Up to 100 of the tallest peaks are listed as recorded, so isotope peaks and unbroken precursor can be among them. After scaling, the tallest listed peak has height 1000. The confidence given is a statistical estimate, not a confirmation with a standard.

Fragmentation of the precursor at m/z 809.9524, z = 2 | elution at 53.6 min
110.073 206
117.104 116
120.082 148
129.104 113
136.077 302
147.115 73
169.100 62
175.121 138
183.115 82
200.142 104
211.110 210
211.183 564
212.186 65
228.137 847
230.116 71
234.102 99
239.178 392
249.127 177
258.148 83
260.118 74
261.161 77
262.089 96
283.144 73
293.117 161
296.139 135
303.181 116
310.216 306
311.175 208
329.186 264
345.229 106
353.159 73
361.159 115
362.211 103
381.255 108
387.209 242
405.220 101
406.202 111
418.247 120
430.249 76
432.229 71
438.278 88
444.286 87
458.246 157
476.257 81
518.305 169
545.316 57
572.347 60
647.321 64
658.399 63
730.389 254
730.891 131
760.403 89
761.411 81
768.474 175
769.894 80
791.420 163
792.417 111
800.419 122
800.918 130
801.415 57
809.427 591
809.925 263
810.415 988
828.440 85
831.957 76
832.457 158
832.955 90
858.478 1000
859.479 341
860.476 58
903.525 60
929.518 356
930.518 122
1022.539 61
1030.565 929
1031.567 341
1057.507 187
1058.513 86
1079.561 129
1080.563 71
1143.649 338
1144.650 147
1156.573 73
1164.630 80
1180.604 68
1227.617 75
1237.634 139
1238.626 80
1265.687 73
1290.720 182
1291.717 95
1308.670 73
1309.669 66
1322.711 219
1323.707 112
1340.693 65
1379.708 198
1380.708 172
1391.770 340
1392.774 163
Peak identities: 175.121 y1; 345.229 y3; 929.518 y9; 1030.565 y10; 1143.649 y11; 1290.720 y12; 1391.770 y13; 228.137 b2; 329.186 b3; 476.257 b4; 858.478 b8; 211.110 b2-NH3; 311.175 b3-H2O; 458.246 b4-H2O; 200.142 a2; 362.211 internal TFI; 120.082 imm F; 859.479 b8 isotope; 860.476 b8 2nd isotope; 930.518 y9 isotope; 1031.567 y10 isotope; 1144.650 y11 isotope; 1291.717 y12 isotope; 1392.774 y13 isotope
Shortlist:
1. VQTFITAPTLSDVAR - firm
Calculated mass: 1617.8726 Da
Mass error: +10.9 ppm
Explained intensity: 39%
Cleavages seen: 8 of 14
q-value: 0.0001
Measured neutral mass: 1617.890 Da
Residues whose order the peaks leave open: V1-Q2, A7-P8, T9-D12, V13-A14

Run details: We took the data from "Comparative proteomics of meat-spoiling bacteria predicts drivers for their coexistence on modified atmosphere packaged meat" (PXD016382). Conditions of this sample: material: bacterial cells; medium: meat simulation medium; time: exponential growth phase. The protease used was trypsin. The instrument in this experiment was Q Exactive HF-X; ions were fragmented by HCD.